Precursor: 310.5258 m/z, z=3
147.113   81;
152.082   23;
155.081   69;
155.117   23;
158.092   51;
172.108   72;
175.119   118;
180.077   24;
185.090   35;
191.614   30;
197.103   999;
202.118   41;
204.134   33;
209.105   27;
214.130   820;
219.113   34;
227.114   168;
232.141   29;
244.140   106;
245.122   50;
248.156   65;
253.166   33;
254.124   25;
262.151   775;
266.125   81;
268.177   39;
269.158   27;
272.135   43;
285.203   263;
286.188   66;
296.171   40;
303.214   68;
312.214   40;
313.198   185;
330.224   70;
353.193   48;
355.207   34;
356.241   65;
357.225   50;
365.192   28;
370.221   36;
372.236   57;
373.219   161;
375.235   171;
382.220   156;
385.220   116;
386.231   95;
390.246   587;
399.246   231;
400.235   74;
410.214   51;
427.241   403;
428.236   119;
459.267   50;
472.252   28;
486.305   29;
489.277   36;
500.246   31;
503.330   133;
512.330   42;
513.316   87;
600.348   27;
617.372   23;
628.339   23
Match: GRVNLSRK (confidence 99%)
Modifications: none; Theoretical neutral mass: 928.5566 Da; Mass error: -1.2 ppm; Intensity explained: 68%; Bonds covered: 6 of 7; From protein: Polyribonucleotide nucleotidyltransferase (pnp, Q18BI4); Protein positions: 685-692; Species: Clostridioides difficile; Residues the ladder does not order: G1-R2
Fragment assignments:
| m/z | ion |
|---|---|
| 147.113 | y1 |
| 197.103 | b2-NH3 |
| 214.130 | b2 |
| 244.140 | int SR |
| 262.151 | b5-NH3^2 |
| 285.203 | a3 |
| 286.188 | y2-NH3 |
| 296.171 | b3-NH3 |
| 303.214 | y2 |
| 313.198 | b3 |
| 357.225 | int LSR |
| 370.221 | int RVN |
| 372.236 | y3-H2O |
| 373.219 | y3-NH3 |
| 390.246 | y3 |
| 399.246 | a4 |
| 410.214 | b4-NH3 |
| 427.241 | b4 |
| 486.305 | y4-NH3 |
| 503.330 | y4 |
| 600.348 | y5-NH3 |
| 617.372 | y5 |

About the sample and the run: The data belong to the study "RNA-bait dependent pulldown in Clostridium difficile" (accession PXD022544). Biological source: Clostridioides difficile 630. Sample conditions: strain: 630; material: cell lysate; extract: RNA-bait pull-down eluate (streptavidin beads). Proteins were digested with trypsin. Acquisition: HCD on Orbitrap Fusion.